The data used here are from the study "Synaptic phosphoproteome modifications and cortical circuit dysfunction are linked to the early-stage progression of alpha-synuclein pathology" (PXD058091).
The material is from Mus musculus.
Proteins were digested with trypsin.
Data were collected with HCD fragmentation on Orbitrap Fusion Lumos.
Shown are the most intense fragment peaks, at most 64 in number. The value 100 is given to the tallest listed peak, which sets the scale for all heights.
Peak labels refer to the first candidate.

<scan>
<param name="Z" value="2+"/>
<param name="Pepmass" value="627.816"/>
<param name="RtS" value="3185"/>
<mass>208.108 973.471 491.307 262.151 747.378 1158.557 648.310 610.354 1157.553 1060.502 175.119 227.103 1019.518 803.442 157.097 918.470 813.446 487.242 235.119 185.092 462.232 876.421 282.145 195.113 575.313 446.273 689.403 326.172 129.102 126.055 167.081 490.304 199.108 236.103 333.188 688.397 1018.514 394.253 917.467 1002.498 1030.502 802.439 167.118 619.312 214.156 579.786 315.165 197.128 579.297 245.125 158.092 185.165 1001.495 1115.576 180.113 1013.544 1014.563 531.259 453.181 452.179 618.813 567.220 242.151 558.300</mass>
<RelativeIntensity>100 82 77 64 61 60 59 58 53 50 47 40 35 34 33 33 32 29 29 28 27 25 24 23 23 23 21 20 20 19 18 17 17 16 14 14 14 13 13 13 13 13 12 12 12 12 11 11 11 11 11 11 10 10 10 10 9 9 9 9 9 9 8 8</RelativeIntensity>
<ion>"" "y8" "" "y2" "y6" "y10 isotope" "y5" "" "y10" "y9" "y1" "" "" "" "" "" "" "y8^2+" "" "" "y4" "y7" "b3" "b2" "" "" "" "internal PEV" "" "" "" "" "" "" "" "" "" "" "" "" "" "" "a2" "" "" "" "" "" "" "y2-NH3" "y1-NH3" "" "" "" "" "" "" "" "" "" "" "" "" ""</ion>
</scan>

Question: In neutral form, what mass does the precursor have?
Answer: A neutral mass of 1253.617 Da follows from (m/z − 1.00728) × 2.

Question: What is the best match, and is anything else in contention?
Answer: {"PPSPEVWAESR": 0.90}

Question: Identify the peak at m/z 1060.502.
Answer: m/z 1060.502 is identified as y9, representing the last 9 residues (SPEVWAESR), charge 1+.